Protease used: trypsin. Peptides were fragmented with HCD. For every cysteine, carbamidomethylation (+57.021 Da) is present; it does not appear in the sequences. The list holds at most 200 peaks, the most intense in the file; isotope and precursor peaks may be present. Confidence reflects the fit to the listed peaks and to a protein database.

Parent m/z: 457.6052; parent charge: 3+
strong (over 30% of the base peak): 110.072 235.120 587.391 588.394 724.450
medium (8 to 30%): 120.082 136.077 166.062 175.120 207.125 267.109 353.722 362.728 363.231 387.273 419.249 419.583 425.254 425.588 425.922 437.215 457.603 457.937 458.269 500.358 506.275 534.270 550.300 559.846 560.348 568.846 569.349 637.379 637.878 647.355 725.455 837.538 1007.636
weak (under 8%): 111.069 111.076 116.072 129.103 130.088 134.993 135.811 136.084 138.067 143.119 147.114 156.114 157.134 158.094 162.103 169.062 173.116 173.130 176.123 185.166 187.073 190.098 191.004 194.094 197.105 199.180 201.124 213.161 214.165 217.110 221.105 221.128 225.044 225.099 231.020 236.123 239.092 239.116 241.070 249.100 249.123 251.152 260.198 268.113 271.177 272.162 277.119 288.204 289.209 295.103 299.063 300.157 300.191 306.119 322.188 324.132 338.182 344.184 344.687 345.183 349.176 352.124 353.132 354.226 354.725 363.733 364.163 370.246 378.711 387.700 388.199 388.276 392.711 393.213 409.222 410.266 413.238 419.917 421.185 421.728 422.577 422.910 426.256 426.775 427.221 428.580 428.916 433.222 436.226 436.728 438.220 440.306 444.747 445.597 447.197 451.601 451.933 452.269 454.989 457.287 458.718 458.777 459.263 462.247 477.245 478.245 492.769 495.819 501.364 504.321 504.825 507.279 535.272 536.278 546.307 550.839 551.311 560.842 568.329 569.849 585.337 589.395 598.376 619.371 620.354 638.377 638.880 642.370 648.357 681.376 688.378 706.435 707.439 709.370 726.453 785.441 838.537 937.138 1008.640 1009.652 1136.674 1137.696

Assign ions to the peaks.
175.120: y1 +R | 288.204: y2 +L | 387.273: y3 +V | 500.358: y4 +L | 587.391: y5 +S | 724.450: y6 +H | 362.728: y6++ | 837.538: y7 +I | 1007.636: y9 +GI | 504.321: y9++ | 1136.674: y10 +E | 568.846: y10++ | 637.379: y11++ +H | 425.254: y11+++ | 235.120: b2 +PH | 364.163: b3 +E | 421.185: b4 +G | 534.270: b5 +I | 647.355: b6 +I | 392.711: b7++ +H | 436.226: b8++ +S | 492.769: b9++ +L | 158.094: y1-NH3 | 271.177: y2-NH3 | 370.246: y3-NH3 | 706.435: y6-H2O | 353.722: y6-H2O++ | 410.266: y7-H2O++ | 559.846: y10-H2O++ | 217.110: b2-H2O | 427.221: b8-H2O++ | 207.125: a2 | 506.275: a5 | 451.601: prec-H2O+++ | 451.933: prec-NH3+++ | 457.603: prec+++ | 169.062: internal EG-H2O | 173.130: internal SL-CO | 185.166: internal LV-CO | 187.073: internal EG | 197.105: internal HS-CO | 201.124: internal SL | 213.161: internal LV | 225.099: internal HS | 239.116: internal HE-CO | 249.100: internal HE-H2O | 251.152: internal IH | 267.109: internal HE | 300.157: internal EGI | 300.191: internal SLV | 306.119: internal HEG-H2O | 324.132: internal HEG | 338.182: internal IHS | 413.238: internal EGII | 437.215: internal HEGI | 110.072: Imm-H | 111.076: Imm-H isotope | 176.123: y1 isotope | 236.123: b2 isotope | 268.113: internal HE isotope | 289.209: y2 isotope | 354.226: y6-H2O++ isotope | 354.725: y6-H2O++ 2nd isotope | 363.231: y6++ isotope | 363.733: y6++ 2nd isotope | 388.276: y3 isotope | 393.213: b7++ isotope | 425.588: y11+++ isotope | 425.922: y11+++ 2nd isotope | 426.256: y11+++ 3rd isotope | 436.728: b8++ isotope | 438.220: internal HEGI isotope | 452.269: prec-NH3+++ isotope | 457.937: prec+++ isotope | 458.269: prec+++ 2nd isotope | 501.364: y4 isotope | 504.825: y9++ isotope | 507.279: a5 isotope | 535.272: b5 isotope | 536.278: b5 2nd isotope | 560.348: y10-H2O++ isotope | 569.349: y10++ isotope | 569.849: y10++ 2nd isotope | 588.394: y5 isotope | 589.395: y5 2nd isotope | 637.878: y11++ isotope | 638.377: y11++ 2nd isotope | 638.880: y11++ 3rd isotope | 648.357: b6 isotope | 707.439: y6-H2O isotope | 725.455: y6 isotope | 726.453: y6 2nd isotope | 838.537: y7 isotope | 1008.640: y9 isotope

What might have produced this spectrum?
PHEGIIHSLVLR [confident]